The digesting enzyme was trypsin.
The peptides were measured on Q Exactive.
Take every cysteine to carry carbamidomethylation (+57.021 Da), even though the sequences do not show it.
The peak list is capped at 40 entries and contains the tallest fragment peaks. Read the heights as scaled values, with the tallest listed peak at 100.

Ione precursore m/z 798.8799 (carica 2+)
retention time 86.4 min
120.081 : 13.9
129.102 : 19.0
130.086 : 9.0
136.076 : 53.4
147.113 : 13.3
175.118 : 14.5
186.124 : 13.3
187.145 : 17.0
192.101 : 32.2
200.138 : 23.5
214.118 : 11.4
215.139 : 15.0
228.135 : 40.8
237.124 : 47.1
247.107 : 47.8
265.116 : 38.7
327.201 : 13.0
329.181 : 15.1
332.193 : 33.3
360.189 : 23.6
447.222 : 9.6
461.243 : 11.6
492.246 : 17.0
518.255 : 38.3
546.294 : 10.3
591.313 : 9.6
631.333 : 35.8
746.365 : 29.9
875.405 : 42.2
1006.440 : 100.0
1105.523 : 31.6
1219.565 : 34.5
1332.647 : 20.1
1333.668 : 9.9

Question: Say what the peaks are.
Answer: 147.113 = y1 +K | 332.193 = y3 +GQ | 461.243 = y4 +E | 518.255 = y5 +G | 631.333 = y6 +L | 746.365 = y7 +D | 875.405 = y8 +E | 1006.440 = y9 +M | 1105.523 = y10 +V | 1219.565 = y11 +N | 1332.647 = y12 +L | 265.116 = b2 +YT | 492.246 = b4 +LN | 591.313 = b5 +V | 129.102 = y1-H2O | 130.086 = y1-NH3 | 247.107 = b2-H2O | 360.189 = b3-H2O | 237.124 = a2 | 186.124 = int. NV-CO | 187.145 = int. TL-CO | 200.138 = int. LN-CO | 214.118 = int. NV | 215.139 = int. TL | 228.135 = int. LN | 327.201 = int. LNV | 329.181 = int. TLN | 136.076 = imm. Y

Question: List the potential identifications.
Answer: YTLNVMEDLGEGQK (99%)